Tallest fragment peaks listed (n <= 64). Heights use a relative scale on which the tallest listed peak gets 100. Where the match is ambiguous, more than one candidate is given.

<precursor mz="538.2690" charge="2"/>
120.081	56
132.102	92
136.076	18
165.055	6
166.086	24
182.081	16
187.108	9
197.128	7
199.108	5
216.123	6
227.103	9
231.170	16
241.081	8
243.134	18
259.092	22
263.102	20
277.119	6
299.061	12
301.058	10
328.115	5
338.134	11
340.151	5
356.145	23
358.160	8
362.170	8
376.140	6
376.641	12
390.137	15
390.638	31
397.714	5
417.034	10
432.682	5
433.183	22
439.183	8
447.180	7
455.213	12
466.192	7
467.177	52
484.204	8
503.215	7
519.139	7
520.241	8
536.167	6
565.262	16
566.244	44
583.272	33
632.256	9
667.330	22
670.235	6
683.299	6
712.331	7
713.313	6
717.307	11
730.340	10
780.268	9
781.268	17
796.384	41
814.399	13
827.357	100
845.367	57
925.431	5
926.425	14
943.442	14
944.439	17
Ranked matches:
1) QPEEVFDVL [99%]
PTMs: none
Theoretical neutral mass: 1074.5233 Da
Error: +0.1 ppm
Bond coverage: 5 of 8
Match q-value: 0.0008
Observed mass: 1074.523 Da
Residues the ladder does not order: Q1-E4
Assignments: 120.081 immonium F, 132.102 y1, 199.108 internal PE-CO, 227.103 internal PE, 231.170 y2, 241.081 internal EE-H2O, 259.092 internal EE, 263.102 internal FD, 338.134 b3-NH3, 340.151 internal EEV-H2O, 356.145 internal PEE, 358.160 internal EEV, 362.170 internal VFD, 455.213 internal PEEV, 466.192 b4-H2O, 467.177 b4-NH3, 484.204 b4, 565.262 b5-H2O, 566.244 b5-NH3, 583.272 b5, 712.331 b6-H2O, 713.313 b6-NH3, 717.307 internal PEEVFD, 730.340 b6, 827.357 b7-H2O, 845.367 b7, 926.425 b8-H2O, 944.439 b8

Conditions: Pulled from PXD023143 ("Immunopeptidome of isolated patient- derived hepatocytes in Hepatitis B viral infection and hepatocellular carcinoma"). Sample organism: Homo sapiens. Sample conditions: extract: HLA-I bound peptides (immunoprecipitation). No protease was added before measurement. Fragmentation was carried out by HCD, with Orbitrap Fusion Lumos as the instrument.